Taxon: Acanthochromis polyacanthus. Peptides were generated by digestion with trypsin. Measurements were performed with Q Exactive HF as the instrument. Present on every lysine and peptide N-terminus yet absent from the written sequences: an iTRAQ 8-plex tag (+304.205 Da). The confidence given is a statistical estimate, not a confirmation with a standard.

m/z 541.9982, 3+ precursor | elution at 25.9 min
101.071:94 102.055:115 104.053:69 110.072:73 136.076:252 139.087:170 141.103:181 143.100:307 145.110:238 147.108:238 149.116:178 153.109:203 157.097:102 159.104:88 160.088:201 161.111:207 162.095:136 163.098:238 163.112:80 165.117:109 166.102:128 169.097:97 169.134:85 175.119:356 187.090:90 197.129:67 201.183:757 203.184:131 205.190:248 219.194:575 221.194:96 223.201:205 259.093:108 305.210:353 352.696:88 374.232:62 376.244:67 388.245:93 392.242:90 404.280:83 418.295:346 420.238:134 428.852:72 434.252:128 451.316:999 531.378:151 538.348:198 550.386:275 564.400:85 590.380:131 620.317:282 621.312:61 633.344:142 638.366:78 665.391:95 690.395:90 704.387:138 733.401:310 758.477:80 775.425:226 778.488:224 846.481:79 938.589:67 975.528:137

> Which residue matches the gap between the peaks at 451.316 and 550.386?
For a gap of 99.070, the match is valine (V), with residue mass 99.068.

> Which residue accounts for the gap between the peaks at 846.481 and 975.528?
The peaks are 129.047 apart, matching glutamate (E) with residue mass 129.043.

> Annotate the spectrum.
ion	m/z
y1	451.316
y2	550.386
y4	778.488
b1	434.252
b3	620.317
b4	733.401
b5	846.481
b6	975.528
immonium E	102.055
cleaved tag	305.210

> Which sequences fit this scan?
{"EGELIEVVK": "secure"}